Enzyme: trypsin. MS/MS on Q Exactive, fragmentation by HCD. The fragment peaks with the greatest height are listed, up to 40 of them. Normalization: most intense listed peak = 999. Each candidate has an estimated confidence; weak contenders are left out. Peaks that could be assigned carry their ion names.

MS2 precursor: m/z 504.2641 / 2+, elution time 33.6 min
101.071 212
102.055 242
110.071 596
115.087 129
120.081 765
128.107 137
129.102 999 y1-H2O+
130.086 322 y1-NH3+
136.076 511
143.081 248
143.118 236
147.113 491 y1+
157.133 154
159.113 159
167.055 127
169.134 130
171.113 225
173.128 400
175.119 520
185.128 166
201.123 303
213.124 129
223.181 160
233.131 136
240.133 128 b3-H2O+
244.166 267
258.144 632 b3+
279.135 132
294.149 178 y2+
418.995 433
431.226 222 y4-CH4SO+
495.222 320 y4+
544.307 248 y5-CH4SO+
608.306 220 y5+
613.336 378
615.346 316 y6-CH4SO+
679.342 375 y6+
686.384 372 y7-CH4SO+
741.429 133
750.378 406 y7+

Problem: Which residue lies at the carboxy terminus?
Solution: K, lysine.

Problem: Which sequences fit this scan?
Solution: SGLAALSNM[+15.9949]K (0.99)

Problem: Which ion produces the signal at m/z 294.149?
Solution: m/z 294.149 is due to y2+, that is, the last 2 residues (MK), charge 1+.

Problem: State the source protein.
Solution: RE07395p (CG3641, Q8SZC1), residues 197 to 206.